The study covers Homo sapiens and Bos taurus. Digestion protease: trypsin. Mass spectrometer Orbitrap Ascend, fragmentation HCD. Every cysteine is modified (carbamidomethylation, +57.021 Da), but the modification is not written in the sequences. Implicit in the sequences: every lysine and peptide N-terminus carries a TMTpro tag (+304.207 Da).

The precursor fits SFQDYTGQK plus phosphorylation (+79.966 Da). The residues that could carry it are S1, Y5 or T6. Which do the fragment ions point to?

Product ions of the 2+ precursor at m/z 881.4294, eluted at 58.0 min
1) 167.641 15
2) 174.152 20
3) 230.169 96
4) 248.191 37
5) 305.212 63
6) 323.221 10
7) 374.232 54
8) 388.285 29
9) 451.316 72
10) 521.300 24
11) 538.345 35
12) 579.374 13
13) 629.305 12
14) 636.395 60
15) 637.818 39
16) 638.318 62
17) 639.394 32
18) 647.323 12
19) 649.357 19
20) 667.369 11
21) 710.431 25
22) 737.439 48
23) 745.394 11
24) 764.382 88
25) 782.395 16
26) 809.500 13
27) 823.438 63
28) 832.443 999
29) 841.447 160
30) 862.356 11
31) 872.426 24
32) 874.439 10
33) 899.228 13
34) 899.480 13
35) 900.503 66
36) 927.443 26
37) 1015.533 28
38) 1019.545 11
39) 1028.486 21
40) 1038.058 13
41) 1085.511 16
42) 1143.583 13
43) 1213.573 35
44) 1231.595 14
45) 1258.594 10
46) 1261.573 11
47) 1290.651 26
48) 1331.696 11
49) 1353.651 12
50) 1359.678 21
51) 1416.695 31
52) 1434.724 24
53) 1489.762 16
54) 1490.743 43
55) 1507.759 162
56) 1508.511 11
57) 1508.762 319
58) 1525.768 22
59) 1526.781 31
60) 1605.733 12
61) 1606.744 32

Compatible with y_5 at 900.503, y_6 at 1015.533 and y_8 at 1290.651: S1. Not compatible: Y5. Fits S1, not T6: y_4 at 737.439, y_5 at 900.503 and y_6 at 1015.533. With the modification at S1, the peptide reads S(+79.97)FQDYTGQK.

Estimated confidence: almost certain, 99%
Fragment assignments: 451.32 y_1, 579.37 y_2, 636.40 y_3, 737.44 y_4, 900.50 y_5, 1015.53 y_6, 1143.58 y_7, 1290.65 y_8, 862.36 b_4, 521.30 b_2-98, 649.36 b_3-98, 764.38 b_4-98, 927.44 b_5-98, 1028.49 b_6-98, 1085.51 b_7-98, 1213.57 b_8-98, 832.44 precursor-98^2, 872.43 precursor-18^2, 305.21 intact tag